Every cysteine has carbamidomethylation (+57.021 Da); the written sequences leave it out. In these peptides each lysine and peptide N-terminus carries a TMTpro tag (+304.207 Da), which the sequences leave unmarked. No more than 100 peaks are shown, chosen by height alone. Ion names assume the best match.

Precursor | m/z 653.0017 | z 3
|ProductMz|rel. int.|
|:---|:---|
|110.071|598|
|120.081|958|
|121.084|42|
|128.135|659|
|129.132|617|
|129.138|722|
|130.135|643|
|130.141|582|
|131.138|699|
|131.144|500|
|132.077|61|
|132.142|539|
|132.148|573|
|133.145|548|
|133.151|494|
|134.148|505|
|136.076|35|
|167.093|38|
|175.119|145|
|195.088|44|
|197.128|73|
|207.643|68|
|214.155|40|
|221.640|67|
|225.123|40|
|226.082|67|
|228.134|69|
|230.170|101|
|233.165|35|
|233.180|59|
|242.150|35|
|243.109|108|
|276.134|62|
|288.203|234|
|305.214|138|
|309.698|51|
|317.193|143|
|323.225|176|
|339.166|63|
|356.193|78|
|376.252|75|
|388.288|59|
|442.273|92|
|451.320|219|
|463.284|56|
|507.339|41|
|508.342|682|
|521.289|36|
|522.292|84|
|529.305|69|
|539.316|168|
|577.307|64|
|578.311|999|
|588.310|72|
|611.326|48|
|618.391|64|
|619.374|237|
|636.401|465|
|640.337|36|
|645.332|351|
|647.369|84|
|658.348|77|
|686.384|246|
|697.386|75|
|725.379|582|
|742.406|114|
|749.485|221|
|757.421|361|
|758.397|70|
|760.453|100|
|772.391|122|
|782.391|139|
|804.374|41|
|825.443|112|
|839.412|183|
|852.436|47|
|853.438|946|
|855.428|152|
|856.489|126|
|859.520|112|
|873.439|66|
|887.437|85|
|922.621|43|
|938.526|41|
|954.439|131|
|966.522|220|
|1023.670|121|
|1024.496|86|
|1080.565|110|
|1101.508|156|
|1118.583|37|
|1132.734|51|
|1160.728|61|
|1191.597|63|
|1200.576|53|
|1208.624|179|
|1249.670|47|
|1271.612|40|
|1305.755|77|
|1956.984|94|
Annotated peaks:
y1: 175.119
y3: 317.193
y6: 588.310
y7: 645.332
y8: 782.391
y9: 839.412
y10: 954.439
y11: 1101.508
y12: 1200.576
y13: 1271.612
b1: 376.252
b2: 539.316
b3: 686.384
b4: 757.421
b5: 856.489
b7: 1118.583
parent: 1956.984
immonium H: 110.071
immonium F: 120.081
immonium Y: 136.076
tag ion: 305.214
reporter ion: 128.135
reporter ion: 129.132
reporter ion: 129.138
reporter ion: 130.135
reporter ion: 130.141
reporter ion: 131.138
reporter ion: 131.144
reporter ion: 132.142
reporter ion: 132.148
reporter ion: 133.145
reporter ion: 133.151
reporter ion: 134.148
immonium F isotope: 121.084
Top hit: AYFAVFDGHGGVDAAR (almost certain)
PTMs: only the fixed ones
Elemental formula: C83[13C]7H130N22[15N]2O25
Mass error: +0.9 ppm
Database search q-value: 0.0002
Source protein: Protein phosphatase 1F (Ppm1f, Q9WVR7)
Measured neutral mass: 1955.983 Da
Order not shown by the fragments: G11-D13
Likely interfering peptide: GTDFQLNQLQGK [z=3] - y1 451.320, b2 463.284, y2 508.342, b3 578.311, y3 636.401, b4 725.379, y4 749.485, b5 853.438, b6 966.522, b7 1080.565, b8 1208.624

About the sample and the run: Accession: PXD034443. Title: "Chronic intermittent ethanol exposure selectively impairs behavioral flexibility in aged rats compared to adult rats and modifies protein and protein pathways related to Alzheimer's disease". The sample comes from Rattus norvegicus. Sample details: material: hippocampus; time: aged (70 weeks old at start); tmt mix: ethanol gavage and water gavage rats; fraction: 6. Digestion protease: trypsin. Measured on Q Exactive HF.